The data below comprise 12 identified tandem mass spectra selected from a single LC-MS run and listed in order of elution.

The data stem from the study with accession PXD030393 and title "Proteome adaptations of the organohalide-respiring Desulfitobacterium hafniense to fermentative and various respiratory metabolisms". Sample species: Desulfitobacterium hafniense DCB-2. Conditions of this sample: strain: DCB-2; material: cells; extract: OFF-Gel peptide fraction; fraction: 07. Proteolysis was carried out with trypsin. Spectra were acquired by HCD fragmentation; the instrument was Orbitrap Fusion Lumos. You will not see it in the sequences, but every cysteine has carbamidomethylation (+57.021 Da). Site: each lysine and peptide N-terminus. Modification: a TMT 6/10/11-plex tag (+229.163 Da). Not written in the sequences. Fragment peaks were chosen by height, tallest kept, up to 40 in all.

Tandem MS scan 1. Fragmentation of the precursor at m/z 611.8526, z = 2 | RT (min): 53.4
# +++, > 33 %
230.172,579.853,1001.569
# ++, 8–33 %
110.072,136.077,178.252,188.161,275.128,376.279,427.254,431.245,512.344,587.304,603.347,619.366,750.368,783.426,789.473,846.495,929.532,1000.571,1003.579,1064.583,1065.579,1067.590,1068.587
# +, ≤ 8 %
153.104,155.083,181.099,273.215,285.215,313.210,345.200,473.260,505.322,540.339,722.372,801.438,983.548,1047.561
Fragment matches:
230.172  tag ion
376.279  y1
427.254  b3-CH4SO
505.322  y2
540.339  b4-CH4SO
579.853  p-CH4SO^2
619.366  y3
783.426  b6-CH4SO
789.473  y5
846.495  y6
Potential peptides: {"M[Oxidation]GGINEK": 0.90}
Precursor mass error: +9.3 ppm; Intensity explained: 44%; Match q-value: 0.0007; From protein: histidine kinase (Dhaf_3980, B8FSX7)

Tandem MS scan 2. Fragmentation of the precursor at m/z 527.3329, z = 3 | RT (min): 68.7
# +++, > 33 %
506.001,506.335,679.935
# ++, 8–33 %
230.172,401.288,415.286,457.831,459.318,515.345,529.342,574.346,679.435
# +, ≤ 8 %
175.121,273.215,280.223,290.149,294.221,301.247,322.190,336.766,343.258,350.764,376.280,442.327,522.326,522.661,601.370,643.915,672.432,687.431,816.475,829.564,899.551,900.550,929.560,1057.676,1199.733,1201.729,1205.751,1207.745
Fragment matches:
230.172  tag ion
294.221  b1^2
350.764  b2^2
376.280  y1
415.286  b3^2
459.318  y2-CH4SO
506.001  p-CH4SO^3
506.335  p-CH4SO^3 M+1
529.342  b5^2
574.346  y3-CH4SO
687.431  y4-CH4SO
816.475  y5-CH4SO
829.564  b3
929.560  y6-CH4SO
1057.676  b5
Potential peptides: {"KLEIDM[Oxidation]K": 0.90}
Precursor mass error: +9.2 ppm; Intensity explained: 62%; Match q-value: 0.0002; From protein: Transcriptional regulator, MarR family (Dhaf_2461, B8FU75)

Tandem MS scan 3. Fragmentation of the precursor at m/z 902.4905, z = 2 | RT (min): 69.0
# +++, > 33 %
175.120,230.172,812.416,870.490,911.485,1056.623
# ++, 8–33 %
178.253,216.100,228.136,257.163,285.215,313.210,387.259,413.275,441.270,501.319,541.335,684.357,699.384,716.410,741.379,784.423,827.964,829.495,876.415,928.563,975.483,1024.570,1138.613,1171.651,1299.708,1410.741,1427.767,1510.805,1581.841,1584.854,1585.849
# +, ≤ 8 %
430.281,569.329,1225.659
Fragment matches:
175.120  y1
228.136  int. GAV
230.172  tag ion
257.163  y2-NH3
430.281  y4
441.270  b2-CH4SO
501.319  y5
569.329  b3-CH4SO
684.357  b4-CH4SO
699.384  y7-NH3
716.410  y7
741.379  b5-CH4SO
812.416  b6-CH4SO
829.495  y8
870.490  p-CH4SO^2
876.415  b6
911.485  b7-CH4SO
928.563  y9
975.483  b7
1024.570  b8-CH4SO
1056.623  y11
1138.613  b9-CH4SO
1171.651  y12
1299.708  y13
1410.741  y14-NH3
1427.767  y14
Potential peptides: {"M[Oxidation]QQDGAVINTAGVVR": 0.99}
Precursor mass error: +8.5 ppm; Intensity explained: 76%; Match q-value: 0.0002; From protein: Methyl-accepting chemotaxis sensory transducer (Dhaf_0283, B8G0T2)

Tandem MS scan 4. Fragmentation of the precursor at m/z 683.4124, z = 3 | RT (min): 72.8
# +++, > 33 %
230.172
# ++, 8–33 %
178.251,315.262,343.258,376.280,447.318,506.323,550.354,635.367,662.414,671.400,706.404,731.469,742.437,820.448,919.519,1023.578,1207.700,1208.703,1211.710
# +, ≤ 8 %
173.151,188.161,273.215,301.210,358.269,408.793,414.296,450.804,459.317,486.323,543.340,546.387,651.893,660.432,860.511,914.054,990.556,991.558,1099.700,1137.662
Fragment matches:
230.172  tag ion
358.269  y1-H2O
376.280  y1
450.804  b4^2
459.317  y2-CH4SO
486.323  b5^2
550.354  b7^2
671.400  y4-CH4SO
1099.700  b7
Potential peptides: {"KAIEAAGITPDM[Oxidation]K": 0.90}
Precursor mass error: +9.6 ppm; Intensity explained: 35%; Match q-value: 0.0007; From protein: Extracellular ligand-binding receptor (Dhaf_4926, B8G0I4)

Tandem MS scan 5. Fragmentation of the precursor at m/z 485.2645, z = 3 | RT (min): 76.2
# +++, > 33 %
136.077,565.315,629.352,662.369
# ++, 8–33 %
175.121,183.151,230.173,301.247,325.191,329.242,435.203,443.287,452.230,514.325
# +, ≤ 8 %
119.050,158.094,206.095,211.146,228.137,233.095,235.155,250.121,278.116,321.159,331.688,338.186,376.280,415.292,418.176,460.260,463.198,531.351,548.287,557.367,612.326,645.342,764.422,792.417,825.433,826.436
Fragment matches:
136.077  immonium Y
158.094  y1-NH3
175.121  y1
183.151  int. PL-CO
211.146  int. PL
228.137  int. LN
230.173  tag ion
250.121  int. NY-CO
278.116  int. NY
301.247  a1
321.159  y2-NH3
325.191  int. PLN
329.242  b1
331.688  y5^2
338.186  y2
415.292  a2
435.203  y3-NH3
443.287  b2
452.230  y3
514.325  b3
548.287  y4-NH3
565.315  y4
612.326  b4-NH3
629.352  b4
645.342  y5-NH3
662.369  y5
764.422  a5
792.417  b5
825.433  y6
826.436  y6 M+1
Potential peptides: {"VNADYPLNYR": 0.99}
Precursor mass error: +10.5 ppm; Intensity explained: 94%; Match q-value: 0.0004; From protein: Rubrerythrin (Dhaf_0382, B8G1S6)

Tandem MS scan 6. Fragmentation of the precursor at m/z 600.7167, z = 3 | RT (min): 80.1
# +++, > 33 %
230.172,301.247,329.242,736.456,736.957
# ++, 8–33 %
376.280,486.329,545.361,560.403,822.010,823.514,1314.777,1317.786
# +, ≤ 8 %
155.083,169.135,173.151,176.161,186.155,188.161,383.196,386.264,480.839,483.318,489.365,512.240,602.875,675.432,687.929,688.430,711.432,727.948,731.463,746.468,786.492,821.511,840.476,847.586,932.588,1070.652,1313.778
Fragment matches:
230.172  tag ion
301.247  a1
329.242  b1
376.280  y1
383.196  int. PGID
480.839  y4^2
483.318  b3
512.240  int. PGIDE
545.361  y5^2
602.875  y6^2
687.929  y8^2
688.430  y8^2 M+1
711.432  b5
727.948  y9-NH3^2
736.456  y9^2
736.957  y9^2 M+1
840.476  b6
847.586  y3
Potential peptides: {"VPGIDEINKK": 0.99}
Precursor mass error: +8.7 ppm; Intensity explained: 72%; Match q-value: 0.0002; From protein: FAD:protein FMN transferase (Dhaf_1504, B8FP31)

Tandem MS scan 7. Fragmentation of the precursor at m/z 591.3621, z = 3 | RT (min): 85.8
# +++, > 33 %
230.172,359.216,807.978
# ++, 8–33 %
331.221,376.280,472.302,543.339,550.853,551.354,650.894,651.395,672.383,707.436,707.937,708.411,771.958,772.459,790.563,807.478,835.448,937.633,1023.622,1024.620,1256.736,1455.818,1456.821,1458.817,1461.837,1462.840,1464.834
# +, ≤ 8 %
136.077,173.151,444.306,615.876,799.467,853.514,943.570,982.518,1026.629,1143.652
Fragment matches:
136.077  immonium Y
230.172  tag ion
331.221  a1
359.216  b1
376.280  y1
444.306  a2
472.302  b2
543.339  b3
550.853  y5^2
551.354  y5^2 M+1
650.894  y7^2
672.383  b4
707.436  y8^2
790.563  y3
835.448  b5
937.633  y4
982.518  b6
Potential peptides: {"ELAEYFGKK": 0.99}
Precursor mass error: +8.8 ppm; Intensity explained: 48%; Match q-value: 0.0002; From protein: Small ribosomal subunit protein uS9 (rpsI, B8FW05)

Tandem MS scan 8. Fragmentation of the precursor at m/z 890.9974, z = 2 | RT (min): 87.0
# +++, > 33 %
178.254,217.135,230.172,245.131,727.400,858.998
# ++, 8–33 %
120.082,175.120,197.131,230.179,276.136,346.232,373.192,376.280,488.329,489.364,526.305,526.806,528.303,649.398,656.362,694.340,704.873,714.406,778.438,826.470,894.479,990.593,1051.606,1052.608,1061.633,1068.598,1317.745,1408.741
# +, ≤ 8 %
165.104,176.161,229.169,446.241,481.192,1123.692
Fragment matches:
230.172  tag ion
376.280  y1
489.364  y2
528.303  b4-CH4SO
649.398  y3
656.362  b5-CH4SO
727.400  b6-CH4SO
778.438  y4
826.470  b7-CH4SO
858.998  p-CH4SO^2
990.593  y6
1061.633  y7
1068.598  b9-CH4SO
1317.745  y10
Potential peptides: {"M[Oxidation]SGAQAVIECLK": 0.90}
Precursor mass error: +9.8 ppm; Intensity explained: 43%; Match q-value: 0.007; From protein: Acetolactate synthase (Dhaf_3617, B8FQU7)

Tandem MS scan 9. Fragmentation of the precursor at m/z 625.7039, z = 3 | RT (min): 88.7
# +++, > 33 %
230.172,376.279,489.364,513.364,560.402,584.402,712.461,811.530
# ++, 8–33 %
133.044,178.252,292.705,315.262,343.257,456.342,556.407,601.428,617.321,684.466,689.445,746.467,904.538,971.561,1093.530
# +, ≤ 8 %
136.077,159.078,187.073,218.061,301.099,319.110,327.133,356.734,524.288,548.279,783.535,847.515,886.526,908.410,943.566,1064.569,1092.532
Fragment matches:
133.044  immonium C(cam)
159.078  int. GT
187.073  int. GE
218.061  int. CG
230.172  tag ion
301.099  int. CGT-H2O
315.262  a1
319.110  int. CGT
343.257  b1
376.279  y1
456.342  b2
489.364  y2
513.364  b3
556.407  a4
560.402  y3
584.402  b4
684.466  a5
689.445  y4
712.461  b5
746.467  y5
783.535  a6
811.530  b6
847.515  y6
886.526  y7-H2O
904.538  y7
943.566  a7
971.561  b7
1064.569  y8
Potential peptides: {"LLGAQVCGTGEAIK": 0.99}
Precursor mass error: +10.5 ppm; Intensity explained: 88%; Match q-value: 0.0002; From protein: FAD-dependent pyridine nucleotide-disulphide oxidoreductase (Dhaf_0250, B8G0P9)

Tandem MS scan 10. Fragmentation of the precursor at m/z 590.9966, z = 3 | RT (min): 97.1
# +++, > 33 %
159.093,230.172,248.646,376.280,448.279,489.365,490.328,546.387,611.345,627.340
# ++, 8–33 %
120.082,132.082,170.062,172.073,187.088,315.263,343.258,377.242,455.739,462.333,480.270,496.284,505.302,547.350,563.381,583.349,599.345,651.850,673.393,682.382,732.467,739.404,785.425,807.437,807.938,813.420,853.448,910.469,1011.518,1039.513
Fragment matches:
120.082  immonium F
159.093  immonium W
172.073  int. GN
230.172  tag ion
376.280  y1
377.242  b1
448.279  b2
489.365  y2
546.387  y3
583.349  a3
611.345  b3
682.382  b4
732.467  y4
739.404  b5
853.448  b6
910.469  b7
1011.518  a8
1039.513  b8
Potential peptides: {"FAYAGNGEWGLK": 0.99}
Precursor mass error: +9.8 ppm; Intensity explained: 60%; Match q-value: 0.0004; From protein: RNAP delta factor (Dhaf_4845, B8FZ88)

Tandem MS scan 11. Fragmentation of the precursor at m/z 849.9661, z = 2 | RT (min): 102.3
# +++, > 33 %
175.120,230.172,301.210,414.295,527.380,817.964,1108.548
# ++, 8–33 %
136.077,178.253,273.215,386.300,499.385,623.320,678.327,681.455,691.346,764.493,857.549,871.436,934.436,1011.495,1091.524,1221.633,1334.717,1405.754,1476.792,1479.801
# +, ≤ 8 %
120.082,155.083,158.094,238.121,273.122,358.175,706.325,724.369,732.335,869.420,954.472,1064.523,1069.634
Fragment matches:
120.082  immonium F
136.077  immonium Y
155.083  int. PG
158.094  y1-NH3
175.120  y1
230.172  tag ion
273.122  y2-NH3
273.215  a1
301.210  b1
386.300  a2
414.295  b2
499.385  a3
527.380  b3
623.320  y5
681.455  b5
691.346  y12-NH3^2
724.369  y6
764.493  b6-CH4SO
817.964  p-CH4SO^2
871.436  y7
954.472  y8-CH4SO
1011.495  y9-CH4SO
1069.634  b9-CH4SO
1108.548  y10-CH4SO
1221.633  y11-CH4SO
1334.717  y12-CH4SO
Potential peptides: {"ALLPGM[Oxidation]FTGYIDR": 0.99}
Precursor mass error: +9.6 ppm; Intensity explained: 82%; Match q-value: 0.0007; From protein: Cytochrome b561 bacterial/Ni-hydrogenase domain-containing protein (Dhaf_4395, B8FVJ8)

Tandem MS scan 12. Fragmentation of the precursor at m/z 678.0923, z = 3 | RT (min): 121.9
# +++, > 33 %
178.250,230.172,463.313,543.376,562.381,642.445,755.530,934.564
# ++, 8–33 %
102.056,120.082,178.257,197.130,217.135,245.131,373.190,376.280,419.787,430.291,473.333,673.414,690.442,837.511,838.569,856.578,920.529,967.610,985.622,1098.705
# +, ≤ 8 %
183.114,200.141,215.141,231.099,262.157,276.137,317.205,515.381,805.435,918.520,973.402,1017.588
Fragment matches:
102.056  immonium E
120.082  immonium F
197.130  int. IT-H2O
215.141  int. IT
217.135  int. PF-CO
230.172  tag ion
231.099  int. TE
245.131  int. PF
276.137  int. FQ
317.205  b1
373.190  int. PFQ
376.280  y1
430.291  b2
463.313  y2
515.381  a3
543.376  b3
562.381  y3
642.445  b4
673.414  y4-NH3
690.442  y4
755.530  b5
837.511  y5
838.569  b6-H2O
856.578  b6
934.564  y6
967.610  b7-H2O
985.622  b7
1098.705  b8
Potential peptides: {"SLIVITEIPFQVSK": 0.99}
Precursor mass error: +8.1 ppm; Intensity explained: 84%; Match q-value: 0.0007; From protein: DNA topoisomerase (ATP-hydrolyzing) (Dhaf_2677, B8FW91)